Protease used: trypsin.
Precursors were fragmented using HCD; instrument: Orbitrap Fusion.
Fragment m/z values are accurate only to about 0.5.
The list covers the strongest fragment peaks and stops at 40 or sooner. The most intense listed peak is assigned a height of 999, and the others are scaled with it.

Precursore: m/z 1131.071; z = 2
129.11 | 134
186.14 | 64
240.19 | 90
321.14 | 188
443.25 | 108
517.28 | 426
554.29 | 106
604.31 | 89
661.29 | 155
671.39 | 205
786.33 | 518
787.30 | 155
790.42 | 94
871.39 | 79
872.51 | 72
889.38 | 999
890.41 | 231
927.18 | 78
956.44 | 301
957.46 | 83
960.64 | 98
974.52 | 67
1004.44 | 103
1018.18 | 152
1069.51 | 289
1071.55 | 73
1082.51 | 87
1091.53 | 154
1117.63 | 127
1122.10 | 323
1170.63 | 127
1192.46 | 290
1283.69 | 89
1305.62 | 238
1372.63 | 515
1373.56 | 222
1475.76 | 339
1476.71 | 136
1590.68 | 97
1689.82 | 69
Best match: GKEKEVDGLLTSDPMGSPVSSK
Chance of being right: 99%
Modified residues: none
Formula: C95H161N25O36S
Matched intensity: 87%
Backbone bonds with an ion: 14 of 21
Source protein: Ataxin-2-like protein (Atxn2l, Q7TQH0)
Protein's organism: Mus musculus
Measured neutral mass: 2260.127 Da
Order taken from the database: G1-K2, E3-K4, G8-L9, P14-M15, P18-V19, S20-K22
Fragment ions:
129.11 | 134 <y1-H2O+>
186.14 | 64 <b2+>
240.19 | 90 <n/a>
321.14 | 188 <y3+>
443.25 | 108 <b4+>
517.28 | 426 <y5+>
554.29 | 106 <b5-H2O+>
604.31 | 89 <y6+>
661.29 | 155 <y7+>
671.39 | 205 <b6+>
786.33 | 518 <b7+>
787.30 | 155 <b7+ isotope>
790.42 | 94 <n/a>
871.39 | 79 <y9-H2O+>
872.51 | 72 <n/a>
889.38 | 999 <y9+>
890.41 | 231 <y9+ isotope>
927.18 | 78 <n/a>
956.44 | 301 <b9+>
957.46 | 83 <b9+ isotope>
960.64 | 98 <n/a>
974.52 | 67 <n/a>
1004.44 | 103 <y10+>
1018.18 | 152 <n/a>
1069.51 | 289 <b10+>
1071.55 | 73 <n/a>
1082.51 | 87 <n/a>
1091.53 | 154 <y11+>
1117.63 | 127 <n/a>
1122.10 | 323 <prec-H2O++>
1170.63 | 127 <b11+>
1192.46 | 290 <y12+>
1283.69 | 89 <n/a>
1305.62 | 238 <y13+>
1372.63 | 515 <b13+>
1373.56 | 222 <b13+ isotope>
1475.76 | 339 <y15+>
1476.71 | 136 <y15+ isotope>
1590.68 | 97 <y16+>
1689.82 | 69 <y17+>